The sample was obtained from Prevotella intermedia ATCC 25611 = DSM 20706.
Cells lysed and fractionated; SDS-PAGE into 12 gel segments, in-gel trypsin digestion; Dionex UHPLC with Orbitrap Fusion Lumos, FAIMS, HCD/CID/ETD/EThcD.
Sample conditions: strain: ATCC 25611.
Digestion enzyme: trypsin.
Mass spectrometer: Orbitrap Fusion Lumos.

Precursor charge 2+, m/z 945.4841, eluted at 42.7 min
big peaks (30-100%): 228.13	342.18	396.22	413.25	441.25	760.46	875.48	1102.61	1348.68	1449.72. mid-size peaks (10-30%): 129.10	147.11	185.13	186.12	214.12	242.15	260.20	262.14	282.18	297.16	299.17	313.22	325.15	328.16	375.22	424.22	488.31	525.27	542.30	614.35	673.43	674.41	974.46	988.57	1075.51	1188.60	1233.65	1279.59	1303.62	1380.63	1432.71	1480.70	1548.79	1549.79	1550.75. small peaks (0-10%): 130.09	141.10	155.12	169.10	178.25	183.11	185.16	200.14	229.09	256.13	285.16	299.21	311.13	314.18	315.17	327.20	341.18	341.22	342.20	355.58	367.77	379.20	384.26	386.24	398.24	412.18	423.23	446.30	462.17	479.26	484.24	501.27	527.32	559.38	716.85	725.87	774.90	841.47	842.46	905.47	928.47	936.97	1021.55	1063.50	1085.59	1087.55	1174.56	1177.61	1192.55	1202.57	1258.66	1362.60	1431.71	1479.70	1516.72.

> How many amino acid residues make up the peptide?
17 amino acid residues.

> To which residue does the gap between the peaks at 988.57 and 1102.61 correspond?
Difference 114.04, in line with asparagine (N) (residue mass 114.04).

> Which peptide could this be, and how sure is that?
GGLNVTDMNLDSK[Carbamidomethyl]LLDK
Confidence in the match: 0.90

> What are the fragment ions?
y12 = 1449.72, b3 = 228.13, b4 = 342.18, y6 = 760.46, y11 = 1348.68, y7 = 875.48, y9 = 1102.61, a5 = 413.25, b5 = 441.25, internal-NV-CO = 186.12, y10 = 1233.65, y2 = 262.14, b5-NH3 = 424.22, y8 = 988.57, y1-H2O = 129.10, y3 = 375.22, y1 = 147.11, internal-NVT-H2O = 297.16, y4 = 488.31, internal-NV = 214.12, y13 isotope = 1549.79, b6-NH3 = 525.27, y13 = 1548.79, y5 = 673.43, b4-NH3 = 325.15, y12-NH3 = 1432.71, b6 = 542.30, y9-NH3 = 1085.59, y1-NH3 = 130.09, a4 = 314.18, a3 = 200.14, internal-GLN = 285.16, precursor-NH3 2+ = 936.97, internal-K[Carbamidomethyl]L = 299.21, y12-H2O = 1431.71, internal-LNV = 327.20, internal-LDSK[Carbamidomethyl] = 501.27, internal-SK[Carbamidomethyl]L = 386.24, internal-LLD = 342.20, y13 2+ = 774.90, internal-K[Carbamidomethyl]LLD = 527.32, internal-NVT = 315.17, internal-TDMN = 462.17, y12-NH3 2+ = 716.85, b5-H2O = 423.23

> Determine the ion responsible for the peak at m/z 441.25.
You are looking at b5 at m/z 441.25, which corresponds to the first 5 residues (GGLNV), charge 1+.

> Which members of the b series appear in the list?
b3, b4, b5 and b6.

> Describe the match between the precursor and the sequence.
Referenced to the computed m/z of 945.4855, the error is -1.5 ppm.